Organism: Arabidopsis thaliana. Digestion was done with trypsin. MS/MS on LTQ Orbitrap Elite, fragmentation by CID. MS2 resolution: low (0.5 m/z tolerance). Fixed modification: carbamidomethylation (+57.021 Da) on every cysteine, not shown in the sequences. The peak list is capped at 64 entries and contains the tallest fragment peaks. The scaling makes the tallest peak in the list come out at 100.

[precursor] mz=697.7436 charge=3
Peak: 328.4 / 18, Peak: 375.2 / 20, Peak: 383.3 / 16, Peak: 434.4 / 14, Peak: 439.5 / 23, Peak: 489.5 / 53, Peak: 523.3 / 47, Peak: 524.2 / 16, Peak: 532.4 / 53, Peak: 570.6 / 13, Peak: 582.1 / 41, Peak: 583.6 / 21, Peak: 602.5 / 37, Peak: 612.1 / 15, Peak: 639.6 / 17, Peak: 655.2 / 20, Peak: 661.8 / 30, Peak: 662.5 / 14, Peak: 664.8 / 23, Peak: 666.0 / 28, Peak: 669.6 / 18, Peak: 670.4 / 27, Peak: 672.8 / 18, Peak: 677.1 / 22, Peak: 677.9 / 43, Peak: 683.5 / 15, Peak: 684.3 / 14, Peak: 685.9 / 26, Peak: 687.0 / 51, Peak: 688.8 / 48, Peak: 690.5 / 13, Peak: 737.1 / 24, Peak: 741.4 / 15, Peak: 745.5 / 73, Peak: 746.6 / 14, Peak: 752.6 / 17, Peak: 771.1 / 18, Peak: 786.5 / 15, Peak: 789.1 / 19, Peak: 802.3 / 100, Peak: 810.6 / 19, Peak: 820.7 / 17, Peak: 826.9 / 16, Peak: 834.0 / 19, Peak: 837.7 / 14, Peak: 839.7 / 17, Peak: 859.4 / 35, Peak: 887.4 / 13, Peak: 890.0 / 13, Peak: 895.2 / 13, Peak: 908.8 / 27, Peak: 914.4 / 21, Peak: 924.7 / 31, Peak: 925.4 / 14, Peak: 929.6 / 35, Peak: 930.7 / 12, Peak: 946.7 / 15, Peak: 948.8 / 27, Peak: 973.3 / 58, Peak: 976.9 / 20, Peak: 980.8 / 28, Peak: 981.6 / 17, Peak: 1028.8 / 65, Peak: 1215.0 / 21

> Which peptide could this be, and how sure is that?
LRVPTPNVSVVDLVINVEK
Match confidence: almost certain, 99%

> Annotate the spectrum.
439.5 b8^2+; 489.5 y4; 532.4 b10^2+; 582.1 b11^2+; 602.5 y5; 639.6 b12^2+; 664.8 b6; 683.5 y6-18; 687.0 b13-18^2+; 745.5 b14^2+; 802.3 b15^2+; 859.4 b16^2+; 908.8 b17^2+; 929.6 y8; 930.7 y8 13C; 973.3 b18^2+; 1028.8 y9; 1215.0 y11

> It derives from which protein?
Glyceraldehyde-3-phosphate dehydrogenase GAPB, chloroplastic (GAPB, P25857), residues 315 to 333; it is shared, with other genes numbering 2.

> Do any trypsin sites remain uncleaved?
Yes, 1: after R2.

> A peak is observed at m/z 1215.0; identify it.
Identity of m/z 1215.0: y11 - the last 11 residues (SVVDLVINVEK), charge 1+.